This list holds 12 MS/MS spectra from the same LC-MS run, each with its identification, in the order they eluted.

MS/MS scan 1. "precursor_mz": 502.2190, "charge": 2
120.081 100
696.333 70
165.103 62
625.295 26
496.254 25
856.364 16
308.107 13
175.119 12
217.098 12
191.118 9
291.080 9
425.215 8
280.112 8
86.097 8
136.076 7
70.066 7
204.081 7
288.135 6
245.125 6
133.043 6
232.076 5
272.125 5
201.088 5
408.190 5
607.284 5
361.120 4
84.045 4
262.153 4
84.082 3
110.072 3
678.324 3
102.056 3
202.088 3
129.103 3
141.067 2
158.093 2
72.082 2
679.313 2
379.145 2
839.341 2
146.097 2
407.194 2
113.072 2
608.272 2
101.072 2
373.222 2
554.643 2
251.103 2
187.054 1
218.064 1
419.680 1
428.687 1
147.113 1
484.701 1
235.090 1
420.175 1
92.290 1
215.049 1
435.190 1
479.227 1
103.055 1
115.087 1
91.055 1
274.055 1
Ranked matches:
- FC(+57.02)AEAYSR [99%]
Identified fragments: 84.045 = immonium E-H2O; 102.056 = immonium E; 120.081 = immonium F; 133.043 = immonium C(cam); 136.076 = immonium Y; 158.093 = y1-NH3; 175.119 = y1; 201.088 = int. AE; 204.081 = int. C(+57.02)A-CO; 232.076 = int. C(+57.02)A; 245.125 = y2-NH3; 251.103 = int. YS; 262.153 = y2; 272.125 = int. AEA; 280.112 = a2; 308.107 = b2; 361.120 = int. C(+57.02)AE; 379.145 = b3; 408.190 = y3-NH3; 419.680 = y7-H2O++; 420.175 = y7-NH3++; 425.215 = y3; 428.687 = y7++; 435.190 = int. AEAY; 479.227 = y4-NH3; 496.254 = y4; 607.284 = y5-H2O; 608.272 = y5-NH3; 625.295 = y5; 678.324 = y6-H2O; 679.313 = y6-NH3; 696.333 = y6; 839.341 = y7-NH3; 856.364 = y7

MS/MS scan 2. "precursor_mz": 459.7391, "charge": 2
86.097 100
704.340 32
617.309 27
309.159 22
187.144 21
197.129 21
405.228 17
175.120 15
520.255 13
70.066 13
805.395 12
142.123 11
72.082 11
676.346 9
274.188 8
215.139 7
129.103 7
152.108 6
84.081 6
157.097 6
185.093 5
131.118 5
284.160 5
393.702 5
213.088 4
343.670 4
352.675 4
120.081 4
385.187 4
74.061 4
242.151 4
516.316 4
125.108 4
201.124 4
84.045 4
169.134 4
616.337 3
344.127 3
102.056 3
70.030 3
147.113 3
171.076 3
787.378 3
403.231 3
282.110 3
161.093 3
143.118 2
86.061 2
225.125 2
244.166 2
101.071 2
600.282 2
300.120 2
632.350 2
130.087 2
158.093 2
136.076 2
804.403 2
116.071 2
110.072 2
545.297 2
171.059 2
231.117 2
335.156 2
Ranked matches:
- LTSPDMVR [99%]
Identified fragments: 70.066 = immonium P; 72.082 = immonium V; 74.061 = immonium T; 86.097 = immonium L/I; 157.097 = int. SP-CO; 158.093 = y1-NH3; 175.120 = y1; 185.093 = int. SP; 187.144 = a2; 197.129 = b2-H2O; 213.088 = int. PD; 215.139 = b2; 231.117 = int. MV; 274.188 = y2; 282.110 = int. SPD-H2O; 284.160 = b3-H2O; 300.120 = int. SPD; 309.159 = y5++; 343.670 = y6-H2O++; 344.127 = int. PDM; 352.675 = y6++; 405.228 = y3; 520.255 = y4; 600.282 = y5-NH3; 617.309 = y5; 704.340 = y6; 787.378 = y7-H2O; 805.395 = y7

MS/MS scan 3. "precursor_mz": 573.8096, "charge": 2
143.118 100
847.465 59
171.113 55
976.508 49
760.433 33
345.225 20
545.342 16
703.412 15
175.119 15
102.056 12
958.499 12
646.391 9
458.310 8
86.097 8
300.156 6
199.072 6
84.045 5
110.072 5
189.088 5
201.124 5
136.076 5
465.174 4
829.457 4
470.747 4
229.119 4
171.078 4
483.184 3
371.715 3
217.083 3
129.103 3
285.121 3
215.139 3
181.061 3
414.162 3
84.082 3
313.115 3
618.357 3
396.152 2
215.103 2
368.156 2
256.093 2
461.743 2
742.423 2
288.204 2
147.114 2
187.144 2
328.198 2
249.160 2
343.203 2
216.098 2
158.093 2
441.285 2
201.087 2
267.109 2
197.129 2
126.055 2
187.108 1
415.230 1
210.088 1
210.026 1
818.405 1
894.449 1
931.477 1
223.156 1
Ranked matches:
- AVESGGTSIGIR [99%]
Identified fragments: 84.045 = immonium E-H2O; 86.097 = immonium L/I; 102.056 = immonium E; 143.118 = a2; 158.093 = y1-NH3; 171.078 = int. TS-H2O; 171.113 = b2; 175.119 = y1; 189.088 = int. TS; 199.072 = int. ES-H2O; 201.124 = int. SI; 216.098 = int. GGT; 217.083 = int. ES; 229.119 = int. VE; 288.204 = y2; 300.156 = b3; 328.198 = y3-NH3; 343.203 = y7-H2O++; 345.225 = y3; 371.715 = y8-H2O++; 415.230 = y9-H2O++; 441.285 = y4-NH3; 458.310 = y4; 545.342 = y5; 646.391 = y6; 703.412 = y7; 742.423 = y8-H2O; 760.433 = y8; 829.457 = y9-H2O; 847.465 = y9; 958.499 = y10-H2O; 976.508 = y10

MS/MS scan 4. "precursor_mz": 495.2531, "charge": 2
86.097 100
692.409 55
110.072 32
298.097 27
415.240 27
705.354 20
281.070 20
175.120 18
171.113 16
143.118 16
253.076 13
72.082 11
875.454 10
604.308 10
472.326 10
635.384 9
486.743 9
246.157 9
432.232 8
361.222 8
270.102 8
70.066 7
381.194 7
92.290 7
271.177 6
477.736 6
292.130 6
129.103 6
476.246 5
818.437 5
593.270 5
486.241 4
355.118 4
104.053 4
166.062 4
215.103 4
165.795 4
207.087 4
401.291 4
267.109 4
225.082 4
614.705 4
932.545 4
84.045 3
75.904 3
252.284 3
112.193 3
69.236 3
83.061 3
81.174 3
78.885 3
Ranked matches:
- C(+57.02)HGYALLR [99%]
Identified fragments: 86.097 = immonium L/I; 110.072 = immonium H; 175.120 = y1; 270.102 = a2; 271.177 = y2-NH3; 292.130 = int. GYA; 298.097 = b2; 355.118 = b3; 401.291 = y3; 415.240 = y7++; 472.326 = y4; 486.241 = prec-H2O++; 486.743 = prec-NH3++; 635.384 = y5; 692.409 = y6
Likely co-fragmented peptide: LGITQDSVR [z=2] - 171.113 = b2; 361.222 = y3; 476.246 = y4; 604.308 = y5; 705.354 = y6; 818.437 = y7

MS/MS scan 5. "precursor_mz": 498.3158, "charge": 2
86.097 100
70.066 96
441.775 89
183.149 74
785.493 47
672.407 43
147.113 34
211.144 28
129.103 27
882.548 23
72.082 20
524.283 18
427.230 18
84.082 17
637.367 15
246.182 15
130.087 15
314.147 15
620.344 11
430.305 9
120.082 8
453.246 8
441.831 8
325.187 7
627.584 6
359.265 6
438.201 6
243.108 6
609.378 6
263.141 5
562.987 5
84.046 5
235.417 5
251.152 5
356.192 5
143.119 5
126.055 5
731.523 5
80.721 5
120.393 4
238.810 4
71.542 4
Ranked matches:
- LPLNQAIVK [99%]
Identified fragments: 70.066 = immonium P; 72.082 = immonium V; 84.046 = immonium Q-NH3; 84.082 = immonium K-NH3; 86.097 = immonium L/I; 129.103 = y1-H2O; 130.087 = y1-NH3; 147.113 = y1; 183.149 = a2; 211.144 = b2; 243.108 = int. NQ; 246.182 = y2; 314.147 = int. NQA; 325.187 = int. PLN; 356.192 = int. LNQ; 359.265 = y3; 427.230 = int. LNQA; 430.305 = y4; 441.775 = y8++; 453.246 = int. PLNQ; 524.283 = int. PLNQA; 609.378 = a6; 620.344 = b6-NH3; 637.367 = b6; 672.407 = y6; 785.493 = y7; 882.548 = y8

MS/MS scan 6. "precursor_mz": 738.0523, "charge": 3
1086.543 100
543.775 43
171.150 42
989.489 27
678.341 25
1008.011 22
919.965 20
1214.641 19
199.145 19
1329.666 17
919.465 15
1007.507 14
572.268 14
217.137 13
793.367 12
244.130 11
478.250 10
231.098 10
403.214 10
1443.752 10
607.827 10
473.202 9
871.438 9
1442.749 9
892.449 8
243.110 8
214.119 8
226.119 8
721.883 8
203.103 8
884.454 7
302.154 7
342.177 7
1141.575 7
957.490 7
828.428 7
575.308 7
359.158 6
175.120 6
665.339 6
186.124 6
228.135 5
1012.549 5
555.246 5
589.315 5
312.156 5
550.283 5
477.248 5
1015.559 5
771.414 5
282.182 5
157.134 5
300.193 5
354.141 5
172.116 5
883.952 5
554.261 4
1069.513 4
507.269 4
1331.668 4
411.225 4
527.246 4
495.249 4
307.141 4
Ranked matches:
- VVTEQNVIDKPPVDQFPMR [99%]
Identified fragments: 171.150 = a2; 175.120 = y1; 186.124 = int. NV-CO; 199.145 = b2; 203.103 = int. TE-CO; 214.119 = int. NV; 231.098 = int. TE; 243.110 = int. QN; 244.130 = int. DK; 282.182 = b3-H2O; 300.193 = b3; 312.156 = int. PVD; 342.177 = int. QNV; 359.158 = int. TEQ; 403.214 = y3; 411.225 = b4-H2O; 473.202 = int. TEQN; 495.249 = y8++; 543.775 = y9++; 550.283 = y4; 607.827 = y10++; 665.339 = y11++; 678.341 = y5; 721.883 = y12++; 771.414 = y13++; 793.367 = y6; 828.428 = y14++; 883.952 = y15-NH3++; 884.454 = y15-NH3++ iso1; 989.489 = y8; 1007.507 = y17++; 1008.011 = y17++ iso1; 1069.513 = y9-NH3; 1086.543 = y9; 1214.641 = y10; 1329.666 = y11; 1442.749 = y12; 1443.752 = y12 iso1

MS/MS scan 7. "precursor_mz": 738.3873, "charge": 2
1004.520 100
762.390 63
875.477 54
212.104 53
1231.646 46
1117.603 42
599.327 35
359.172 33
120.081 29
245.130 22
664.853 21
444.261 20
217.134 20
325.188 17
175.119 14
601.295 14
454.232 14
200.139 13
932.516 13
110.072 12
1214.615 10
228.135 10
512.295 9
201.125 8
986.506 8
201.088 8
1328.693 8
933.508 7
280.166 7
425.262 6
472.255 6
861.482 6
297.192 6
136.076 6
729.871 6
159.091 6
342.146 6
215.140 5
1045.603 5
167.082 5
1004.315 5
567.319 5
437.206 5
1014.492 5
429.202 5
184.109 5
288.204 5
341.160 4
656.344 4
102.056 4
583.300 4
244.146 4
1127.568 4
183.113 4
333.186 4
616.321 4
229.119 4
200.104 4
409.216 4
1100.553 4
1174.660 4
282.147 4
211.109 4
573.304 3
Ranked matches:
- FPNIELYSSHIR [99%]
Identified fragments: 102.056 = immonium E; 110.072 = immonium H; 120.081 = immonium F; 136.076 = immonium Y; 175.119 = y1; 184.109 = int. PN-CO; 200.139 = int. NI-CO; 212.104 = int. PN; 217.134 = a2; 228.135 = int. NI; 245.130 = b2; 288.204 = y2; 325.188 = int. PNI; 341.160 = b3-H2O; 342.146 = b3-NH3; 359.172 = b3; 425.262 = y3; 444.261 = a4; 454.232 = int. PNIE; 472.255 = b4; 512.295 = y4; 567.319 = int. PNIEL; 573.304 = a5; 599.327 = y5; 601.295 = b5; 616.321 = y10++; 656.344 = y11-NH3++; 664.853 = y11++; 729.871 = prec-NH3++; 762.390 = y6; 875.477 = y7; 986.506 = y8-H2O; 1004.520 = y8; 1117.603 = y9; 1214.615 = y10-NH3; 1231.646 = y10; 1328.693 = y11

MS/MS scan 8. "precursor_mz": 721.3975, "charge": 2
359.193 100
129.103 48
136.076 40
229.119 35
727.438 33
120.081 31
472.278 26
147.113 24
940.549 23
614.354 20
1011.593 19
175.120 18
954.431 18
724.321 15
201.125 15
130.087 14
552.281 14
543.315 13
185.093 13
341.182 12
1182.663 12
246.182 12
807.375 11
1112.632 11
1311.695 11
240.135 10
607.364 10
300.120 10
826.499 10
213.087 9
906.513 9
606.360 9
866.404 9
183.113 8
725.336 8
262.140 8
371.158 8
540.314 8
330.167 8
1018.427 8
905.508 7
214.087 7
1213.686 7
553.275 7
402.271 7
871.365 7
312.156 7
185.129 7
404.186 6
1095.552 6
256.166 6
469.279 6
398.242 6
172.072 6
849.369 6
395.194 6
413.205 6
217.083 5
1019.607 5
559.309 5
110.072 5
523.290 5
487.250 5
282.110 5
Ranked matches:
- LDTTANVLAALPDK [99%]
Identified fragments: 129.103 = y1-H2O; 130.087 = y1-NH3; 147.113 = y1; 185.093 = int. PD-CO; 185.129 = int. LA; 201.125 = a2; 213.087 = int. PD; 217.083 = int. DT; 229.119 = b2; 256.166 = int. LAA; 262.140 = y2; 312.156 = b3-H2O; 330.167 = b3; 341.182 = y3-H2O; 359.193 = y3; 398.242 = int. ANVL; 413.205 = b4-H2O; 472.278 = y4; 543.315 = y5; 614.354 = y6; 727.438 = y7; 826.499 = y8; 940.549 = y9; 1011.593 = y10; 1112.632 = y11; 1213.686 = y12; 1311.695 = y13-NH3

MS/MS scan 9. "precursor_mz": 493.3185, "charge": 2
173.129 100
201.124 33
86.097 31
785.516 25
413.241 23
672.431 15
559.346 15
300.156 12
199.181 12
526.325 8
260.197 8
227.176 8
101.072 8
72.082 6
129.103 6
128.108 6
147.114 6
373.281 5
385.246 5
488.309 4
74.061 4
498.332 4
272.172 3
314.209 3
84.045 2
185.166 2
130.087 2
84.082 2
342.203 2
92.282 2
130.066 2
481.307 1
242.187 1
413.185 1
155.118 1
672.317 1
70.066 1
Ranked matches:
- TVIIADILK [99%]
Identified fragments: 72.082 = immonium V; 74.061 = a1; 84.082 = immonium K-NH3; 86.097 = immonium L/I; 129.103 = y1-H2O; 130.087 = y1-NH3; 147.114 = y1; 173.129 = a2; 199.181 = int. II-CO; 201.124 = b2; 227.176 = int. II; 242.187 = y2-H2O; 260.197 = y2; 300.156 = int. IAD; 314.209 = b3; 342.203 = int. DIL; 373.281 = y3; 413.241 = int. IIAD; 488.309 = y4; 498.332 = b5; 559.346 = y5; 672.431 = y6; 785.516 = y7

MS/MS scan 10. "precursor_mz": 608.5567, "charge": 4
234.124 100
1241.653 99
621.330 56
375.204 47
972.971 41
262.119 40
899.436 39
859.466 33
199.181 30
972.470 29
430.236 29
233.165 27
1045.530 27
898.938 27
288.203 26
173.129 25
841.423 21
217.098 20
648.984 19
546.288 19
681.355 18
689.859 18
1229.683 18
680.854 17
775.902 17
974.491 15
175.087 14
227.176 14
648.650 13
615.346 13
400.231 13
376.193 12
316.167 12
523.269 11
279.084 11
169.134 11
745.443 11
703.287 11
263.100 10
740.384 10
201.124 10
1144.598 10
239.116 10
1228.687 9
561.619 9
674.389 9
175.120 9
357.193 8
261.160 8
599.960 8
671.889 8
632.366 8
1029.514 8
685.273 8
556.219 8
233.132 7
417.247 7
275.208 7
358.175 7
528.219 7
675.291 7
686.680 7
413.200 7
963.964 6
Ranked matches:
- NFLLFDMATHPVADGGAKEEIR [99%]
Identified fragments: 175.120 = y1; 199.181 = int. LL-CO; 227.176 = int. LL; 233.165 = int. FL-CO; 234.124 = a2; 239.116 = int. TH; 261.160 = int. FL; 262.119 = b2; 288.203 = y2; 357.193 = b3-H2O; 358.175 = b3-NH3; 375.204 = b3; 417.247 = y3; 430.236 = y8++; 523.269 = y10++; 546.288 = y4; 621.330 = y12++; 648.650 = y18+++; 648.984 = y18+++ iso1; 674.389 = y5; 680.854 = y13-H2O++; 681.355 = y13-H2O++ iso1; 689.859 = y13++; 740.384 = y14++; 775.902 = y15++; 841.423 = y16++; 859.466 = y8; 898.938 = y17++; 899.436 = y17++ iso1; 963.964 = y18-NH3++; 972.470 = y18++; 972.971 = y18++ iso1; 974.491 = y9; 1045.530 = y10; 1144.598 = y11; 1241.653 = y12

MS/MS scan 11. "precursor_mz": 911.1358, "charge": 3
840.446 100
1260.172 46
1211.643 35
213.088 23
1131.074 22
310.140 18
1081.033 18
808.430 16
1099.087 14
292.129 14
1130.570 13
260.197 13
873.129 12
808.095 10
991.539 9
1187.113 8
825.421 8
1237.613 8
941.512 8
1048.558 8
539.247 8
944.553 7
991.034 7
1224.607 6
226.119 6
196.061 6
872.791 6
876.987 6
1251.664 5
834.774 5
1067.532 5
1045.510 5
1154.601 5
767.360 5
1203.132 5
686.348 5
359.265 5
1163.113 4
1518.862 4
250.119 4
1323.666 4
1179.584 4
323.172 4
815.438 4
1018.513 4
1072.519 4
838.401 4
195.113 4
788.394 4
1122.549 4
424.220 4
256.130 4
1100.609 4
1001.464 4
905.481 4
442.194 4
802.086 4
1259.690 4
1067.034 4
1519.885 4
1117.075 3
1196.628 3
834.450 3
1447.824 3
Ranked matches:
- DPPPQTDVEAYASIFRPSTATGAVLK [99%]
Identified fragments: 213.088 = b2; 260.197 = y2; 292.129 = b3-H2O; 310.140 = b3; 323.172 = int. PPQ; 359.265 = y3; 424.220 = int. PPQT; 442.194 = int. PQTD; 539.247 = int. PPQTD; 808.095 = y23+++; 808.430 = y23+++ iso1; 840.446 = y24+++; 872.791 = y25+++; 873.129 = y25+++ iso1; 876.987 = y17++; 941.512 = y18++; 944.553 = y10; 991.034 = y19++; 991.539 = y19++ iso1; 1048.558 = y20++; 1072.519 = b20++; 1099.087 = y21++; 1154.601 = y22-NH3++; 1163.113 = y22++; 1203.132 = y23-NH3++; 1211.643 = y23++; 1251.664 = y24-NH3++; 1260.172 = y24++; 1447.824 = y14; 1518.862 = y15

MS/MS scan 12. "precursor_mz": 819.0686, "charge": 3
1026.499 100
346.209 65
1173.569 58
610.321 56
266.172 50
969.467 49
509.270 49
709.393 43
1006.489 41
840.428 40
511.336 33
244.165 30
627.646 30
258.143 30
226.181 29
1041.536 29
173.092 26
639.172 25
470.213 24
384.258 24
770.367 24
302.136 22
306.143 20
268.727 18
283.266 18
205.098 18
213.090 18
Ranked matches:
- TAELSQASFAYLFGEMVTYAQK [99%]
Identified fragments: 173.092 = b2; 205.098 = int. FG; 258.143 = y2-NH3; 302.136 = b3; 346.209 = y3; 509.270 = y4; 610.321 = y5; 709.393 = y6; 770.367 = b8-H2O; 840.428 = y7; 969.467 = y8; 1006.489 = b10; 1026.499 = y9; 1173.569 = y10

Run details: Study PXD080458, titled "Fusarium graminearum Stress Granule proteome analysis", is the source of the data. Taxon: Fusarium graminearum. Sample details: extract: stress granule-enriched fraction. The digestion used trypsin. What were the spectra measured on? Q Exactive.